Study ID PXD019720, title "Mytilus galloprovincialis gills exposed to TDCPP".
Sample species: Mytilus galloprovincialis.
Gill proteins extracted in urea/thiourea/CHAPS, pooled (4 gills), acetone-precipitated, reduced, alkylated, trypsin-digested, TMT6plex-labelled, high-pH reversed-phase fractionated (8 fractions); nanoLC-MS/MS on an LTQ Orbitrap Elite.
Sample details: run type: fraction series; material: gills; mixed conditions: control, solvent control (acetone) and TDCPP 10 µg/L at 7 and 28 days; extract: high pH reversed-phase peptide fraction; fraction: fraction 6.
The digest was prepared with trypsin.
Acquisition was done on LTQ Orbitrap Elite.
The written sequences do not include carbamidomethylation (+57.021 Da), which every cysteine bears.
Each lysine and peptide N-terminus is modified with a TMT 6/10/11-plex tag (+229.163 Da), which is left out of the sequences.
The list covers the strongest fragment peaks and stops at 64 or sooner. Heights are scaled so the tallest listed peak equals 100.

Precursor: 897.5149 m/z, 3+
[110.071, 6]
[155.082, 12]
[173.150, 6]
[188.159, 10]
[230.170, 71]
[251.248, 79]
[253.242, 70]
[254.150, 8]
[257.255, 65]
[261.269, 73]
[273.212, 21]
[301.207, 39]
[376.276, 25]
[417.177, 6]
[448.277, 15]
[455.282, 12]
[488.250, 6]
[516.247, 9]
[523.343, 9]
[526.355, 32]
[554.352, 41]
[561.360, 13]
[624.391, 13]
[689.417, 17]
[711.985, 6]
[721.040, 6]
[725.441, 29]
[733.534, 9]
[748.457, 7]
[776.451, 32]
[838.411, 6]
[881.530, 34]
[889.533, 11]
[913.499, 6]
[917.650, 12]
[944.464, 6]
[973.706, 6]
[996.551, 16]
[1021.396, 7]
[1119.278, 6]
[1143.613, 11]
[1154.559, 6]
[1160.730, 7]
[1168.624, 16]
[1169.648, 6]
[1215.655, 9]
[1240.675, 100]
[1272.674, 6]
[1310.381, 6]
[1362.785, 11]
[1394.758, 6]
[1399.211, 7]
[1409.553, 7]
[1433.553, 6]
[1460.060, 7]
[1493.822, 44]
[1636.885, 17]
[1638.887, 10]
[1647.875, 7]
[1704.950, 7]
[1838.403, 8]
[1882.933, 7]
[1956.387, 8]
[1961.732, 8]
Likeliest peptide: AFLQSLPDNISDQDAIKK
Estimated confidence: confident, 99%
Could also be: -
Molecular formula: C112[13C]12H203N26[15N]3O36; Mass error: -1.1 ppm; Intensity explained: 26%; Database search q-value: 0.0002; Protein: Serrate RNA effector molecule homolog (MGAL_10B021945, A0A8B6DIC8); Position in protein: 140-157; Measured neutral mass: 2689.523 Da; Residues whose order the peaks leave open: D8-N9, S11-D12, Q13-D14, A15-I16
Fragment assignments:
[110.071, 6] <none>
[155.082, 12] <none>
[173.150, 6] <none>
[188.159, 10] <none>
[230.170, 71] <cleaved tag>
[251.248, 79] <none>
[253.242, 70] <none>
[254.150, 8] <none>
[257.255, 65] <none>
[261.269, 73] <none>
[273.212, 21] <a1+>
[301.207, 39] <b1+>
[376.276, 25] <y1+>
[417.177, 6] <none>
[448.277, 15] <b2+>
[455.282, 12] <none>
[488.250, 6] <none>
[516.247, 9] <none>
[523.343, 9] <none>
[526.355, 32] <none>
[554.352, 41] <none>
[561.360, 13] <b3+>
[624.391, 13] <none>
[689.417, 17] <b4+>
[711.985, 6] <none>
[721.040, 6] <none>
[725.441, 29] <none>
[733.534, 9] <y2+>
[748.457, 7] <a5+>
[776.451, 32] <b5+>
[838.411, 6] <none>
[881.530, 34] <none>
[889.533, 11] <b6+>
[913.499, 6] <none>
[917.650, 12] <y4+>
[944.464, 6] <none>
[973.706, 6] <none>
[996.551, 16] <none>
[1021.396, 7] <none>
[1119.278, 6] <none>
[1143.613, 11] <none>
[1154.559, 6] <none>
[1160.730, 7] <y6+>
[1168.624, 16] <none>
[1169.648, 6] <none>
[1215.655, 9] <b9+>
[1240.675, 100] <none>
[1272.674, 6] <none>
[1310.381, 6] <none>
[1362.785, 11] <y8+>
[1394.758, 6] <none>
[1399.211, 7] <none>
[1409.553, 7] <none>
[1433.553, 6] <none>
[1460.060, 7] <none>
[1493.822, 44] <none>
[1636.885, 17] <none>
[1638.887, 10] <none>
[1647.875, 7] <none>
[1704.950, 7] <y11+>
[1838.403, 8] <none>
[1882.933, 7] <none>
[1956.387, 8] <none>
[1961.732, 8] <none>